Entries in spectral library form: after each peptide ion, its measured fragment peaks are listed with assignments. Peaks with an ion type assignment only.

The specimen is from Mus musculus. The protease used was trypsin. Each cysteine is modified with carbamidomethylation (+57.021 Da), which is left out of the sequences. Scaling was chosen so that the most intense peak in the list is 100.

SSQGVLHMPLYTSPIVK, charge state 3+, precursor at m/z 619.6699
101.0712 : 61% <Imm-Q>, 104.0531 : 16% <Imm-M>, 110.0714 : 58% <Imm-H>
129.1021 : 46% <y1-H2O>, 130.0862 : 22% <y1-NH3>, 136.0756 : 100% <Imm-Y>
147.0762 : 47% <a2>, 147.1125 : 35% <y1>, 157.0607 : 15% <b2-H2O>
175.0711 : 33% <b2>, 183.1490 : 34% <int PL-CO>, 211.1441 : 32% <int PL>
216.0976 : 11% <int SQ>, 246.1806 : 22% <y2>, 251.1503 : 19% <int LH>
269.1056 : 12% <int HM>, 298.1755 : 10% <int SPI>, 382.1892 : 12% <int LHM>
407.2386 : 20% <int GVLH>, 456.3180 : 47% <y4>, 543.3476 : 18% <y5>
644.3971 : 39% <y6>, 649.3117 : 16% <b12-NH3 2+>, 709.3655 : 13% <b7>
777.9362 : 16% <y14 2+>, 807.4613 : 60% <y7>, 833.4608 : 26% <y15-NH3 2+>
840.4023 : 13% <b8>, 1017.5947 : 88% <y9>, 1148.6403 : 25% <y10>
Confidence: very high

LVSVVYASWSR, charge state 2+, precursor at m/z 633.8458
136.0757 : 44% <Imm-Y>, 158.0913 : 8% <y1-NH3>, 159.0906 : 11% <Imm-W>
159.1125 : 13% <int VS-CO>, 175.1190 : 54% <y1>, 185.1648 : 81% <a2>
187.1073 : 16% <int VS>, 213.1595 : 42% <b2>, 235.1075 : 14% <int YA>
282.1809 : 27% <b3-H2O>, 286.1762 : 13% <int VSV>, 300.1902 : 16% <b3>
381.2502 : 15% <b4-H2O>, 535.2645 : 15% <y4>, 606.2976 : 29% <y5>
769.3616 : 75% <y6>, 868.4298 : 65% <y7>, 967.5020 : 21% <y8>
1054.5312 : 100% <y9>
Confidence: very high

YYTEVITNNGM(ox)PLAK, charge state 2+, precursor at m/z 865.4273
129.1023 : 12% <y1-H2O>, 130.0860 : 11% <y1-NH3>, 136.0756 : 100% <Imm-Y>
147.1127 : 18% <y1>, 183.1490 : 9% <int PL-CO>, 201.1228 : 8% <y2-NH3>
203.1026 : 8% <int TE-CO>, 211.1439 : 7% <int PL>, 213.0870 : 7% <int TE-H2O>
218.1500 : 29% <y2>, 229.1185 : 6% <int EV>, 231.0973 : 47% <int TE>
247.1073 : 8% <int YT-H2O>, 265.1184 : 9% <int YT>, 282.1804 : 10% <int PLA>
299.1387 : 97% <a2>, 312.1557 : 9% <int TEV-H2O>, 327.1335 : 54% <b2>
330.1661 : 43% <int TEV>, 376.1491 : 11% <int YTE-H2O>, 394.1615 : 15% <int YTE>
410.1708 : 27% <b3-H2O>, 428.1848 : 25% <b3>, 428.2862 : 90% <y4>
493.2278 : 16% <int YTEV>, 529.2328 : 6% <a4>, 539.2113 : 26% <b4-H2O>
557.2225 : 18% <b4>, 568.3473 : 8% <y6-CH4SO>, 575.3268 : 6% <y5>
628.2988 : 9% <a5>, 632.3418 : 15% <y6>, 638.2805 : 15% <b5-H2O>
656.2955 : 9% <b5>, 682.3900 : 8% <y7-CH4SO>, 746.3893 : 9% <y7>
751.3665 : 6% <b6-H2O>, 796.4332 : 13% <y8-CH4SO>, 860.4261 : 19% <y8>
897.4793 : 34% <y9-CH4SO>, 944.4599 : 5% <y9-NH3>, 961.4771 : 58% <y9>
1010.5621 : 39% <y10-CH4SO>, 1057.5344 : 8% <y10-NH3>, 1074.5581 : 41% <y10>
1109.6321 : 13% <y11-CH4SO>, 1173.6281 : 11% <y11>, 1238.6783 : 8% <y12-CH4SO>
1403.7332 : 8% <y13>
Confidence: very high

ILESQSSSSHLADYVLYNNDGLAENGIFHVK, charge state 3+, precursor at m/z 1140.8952
129.1025 : 18% <y1-H2O>, 136.0756 : 73% <Imm-Y>, 147.1127 : 18% <y1>
199.1805 : 87% <a2>, 216.0984 : 19% <int SQ>, 227.1751 : 59% <b2>
278.1137 : 14% <int YN>, 356.2231 : 19% <b3>, 383.2387 : 33% <y3>
530.3080 : 49% <y4>, 678.3266 : 49% <b13 2+>, 700.4225 : 19% <y6>
759.8584 : 31% <b14 2+>, 764.3793 : 16% <y14 2+>, 809.3909 : 17% <b15 2+>
814.4611 : 36% <y7>, 837.4105 : 25% <y15-NH3 2+>, 845.9128 : 13% <y15 2+>
943.4998 : 45% <y8>, 1014.5359 : 100% <y9>, 1127.6094 : 17% <y10>
1169.5796 : 15% <b11>, 1184.6359 : 68% <y11>, 1222.6077 : 55% <b12-H2O>
1240.6205 : 14% <b12>, 1299.6722 : 35% <y12>, 1355.6431 : 27% <b13>
1413.7115 : 26% <y13>, 1510.7330 : 15% <y14-NH3>, 1518.7209 : 31% <b14>
1527.7487 : 42% <y14>, 1617.7743 : 39% <b15>, 1690.8069 : 24% <y15>
1730.8550 : 30% <b16>, 1803.9136 : 15% <y16>
Confidence: very high